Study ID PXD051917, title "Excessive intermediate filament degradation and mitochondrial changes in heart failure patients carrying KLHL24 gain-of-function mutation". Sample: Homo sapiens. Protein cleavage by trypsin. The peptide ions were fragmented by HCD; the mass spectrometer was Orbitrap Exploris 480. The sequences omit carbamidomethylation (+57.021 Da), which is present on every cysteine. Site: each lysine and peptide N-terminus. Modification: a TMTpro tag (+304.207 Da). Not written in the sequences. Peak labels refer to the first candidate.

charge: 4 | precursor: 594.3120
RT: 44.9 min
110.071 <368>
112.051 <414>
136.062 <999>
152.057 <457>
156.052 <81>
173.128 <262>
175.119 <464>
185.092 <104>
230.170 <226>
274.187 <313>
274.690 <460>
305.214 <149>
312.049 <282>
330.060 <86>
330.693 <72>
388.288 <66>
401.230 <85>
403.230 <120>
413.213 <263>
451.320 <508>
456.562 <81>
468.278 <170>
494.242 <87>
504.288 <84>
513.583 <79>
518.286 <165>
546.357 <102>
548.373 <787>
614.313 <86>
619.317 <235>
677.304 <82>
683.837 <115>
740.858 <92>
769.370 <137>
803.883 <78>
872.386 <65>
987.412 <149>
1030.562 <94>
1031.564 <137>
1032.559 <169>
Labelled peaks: y1 at 451.320, y2 at 548.373, y2++ at 274.690, b4++ at 401.230, b6++ at 518.286, b8++ at 619.317, b8+++ at 413.213, b9++ at 683.837, b10++ at 740.858, b10+++ at 494.242, b11++ at 769.370, b12-H2O++ at 803.883, imm. H at 110.071, intact tag at 305.214
Likeliest peptide: NRPEPHSDENGSTTPK (confidence 99%)
Modified residues: only the fixed ones; Chemical formula: C87[13C]14H162N26[15N]4O35; Calculated monoisotopic mass: 2373.2170 Da; Mass error: +0.8 ppm; Intensity explained: 40%; Backbone bonds with an ion: 8 of 15; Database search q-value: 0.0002; Source protein: CCAAT/enhancer-binding protein zeta (CEBPZ, Q03701); Measured neutral mass: 2373.219 Da; Stretches of unproven order: N1-E4, P5-H6, S7-D8, S12-T14